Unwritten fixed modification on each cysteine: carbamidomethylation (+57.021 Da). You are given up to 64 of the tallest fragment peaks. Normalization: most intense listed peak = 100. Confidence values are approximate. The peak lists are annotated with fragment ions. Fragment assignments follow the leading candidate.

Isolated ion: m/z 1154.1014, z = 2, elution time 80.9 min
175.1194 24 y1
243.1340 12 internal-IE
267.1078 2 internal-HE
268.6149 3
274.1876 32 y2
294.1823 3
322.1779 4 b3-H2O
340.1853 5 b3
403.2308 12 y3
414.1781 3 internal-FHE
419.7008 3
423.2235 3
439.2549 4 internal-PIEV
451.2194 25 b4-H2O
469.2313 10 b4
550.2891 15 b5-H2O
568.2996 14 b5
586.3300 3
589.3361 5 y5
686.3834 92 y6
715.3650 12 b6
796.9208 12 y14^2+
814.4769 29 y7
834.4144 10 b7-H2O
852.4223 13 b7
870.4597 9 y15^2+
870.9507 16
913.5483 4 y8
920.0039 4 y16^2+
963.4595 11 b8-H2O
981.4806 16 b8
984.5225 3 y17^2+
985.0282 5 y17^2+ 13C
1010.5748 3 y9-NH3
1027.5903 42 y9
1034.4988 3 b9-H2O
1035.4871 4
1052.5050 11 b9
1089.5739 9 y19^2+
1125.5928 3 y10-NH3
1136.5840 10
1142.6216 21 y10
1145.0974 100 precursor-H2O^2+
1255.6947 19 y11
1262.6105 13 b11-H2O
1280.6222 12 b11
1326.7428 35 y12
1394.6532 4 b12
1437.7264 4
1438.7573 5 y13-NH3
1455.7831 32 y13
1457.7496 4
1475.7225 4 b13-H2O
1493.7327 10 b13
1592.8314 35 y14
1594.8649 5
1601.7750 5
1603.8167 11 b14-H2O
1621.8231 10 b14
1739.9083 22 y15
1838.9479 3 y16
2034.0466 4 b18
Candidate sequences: {"EPIEVFHEALDNVKPSVEVR": 0.99}
Mods: none
Elemental formula: C103H163N27O33
Calculated mass: 2306.1907 Da
Error: -1.0 ppm
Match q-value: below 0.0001
Protein: Small ribosomal subunit protein uS7 (rpsG, A1B022)
Measured neutral mass: 2306.188 Da
Order not shown by the fragments: P2-I3, S16-V17

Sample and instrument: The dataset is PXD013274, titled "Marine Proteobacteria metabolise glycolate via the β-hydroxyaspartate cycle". Organism of origin: Paracoccus denitrificans PD1222. Experimental condition: strain: PD1222; material: cells; time: mid-exponential phase; extract: SDS lysate, tryptic peptides (SP3). The proteins were cleaved with trypsin. The spectra were recorded on Q Exactive.